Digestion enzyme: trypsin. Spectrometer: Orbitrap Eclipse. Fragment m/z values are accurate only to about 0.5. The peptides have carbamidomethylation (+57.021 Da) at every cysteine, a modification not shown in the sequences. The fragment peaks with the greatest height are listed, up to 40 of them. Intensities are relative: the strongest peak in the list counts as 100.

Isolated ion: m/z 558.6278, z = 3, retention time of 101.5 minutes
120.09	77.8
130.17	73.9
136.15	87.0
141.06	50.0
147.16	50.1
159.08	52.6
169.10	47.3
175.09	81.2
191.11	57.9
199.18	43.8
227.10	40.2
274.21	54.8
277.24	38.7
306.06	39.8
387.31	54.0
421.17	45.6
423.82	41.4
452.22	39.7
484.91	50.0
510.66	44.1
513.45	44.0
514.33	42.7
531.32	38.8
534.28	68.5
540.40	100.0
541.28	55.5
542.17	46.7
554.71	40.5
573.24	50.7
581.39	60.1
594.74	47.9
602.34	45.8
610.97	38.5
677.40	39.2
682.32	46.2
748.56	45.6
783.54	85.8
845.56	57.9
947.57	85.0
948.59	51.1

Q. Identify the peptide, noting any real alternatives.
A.
* AFSWSSYPTILFVR (99%)

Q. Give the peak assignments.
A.
imm. F 120.09
imm. Y 136.15
imm. W 159.08
y1 175.09
a2 191.11
y2 274.21
b3 306.06
y3 421.17
y4 534.28
y6 748.56
y7 845.56

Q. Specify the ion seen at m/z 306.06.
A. The peak at m/z 306.06 comes from b3, that is, the first 3 residues (AFS), charge 1+.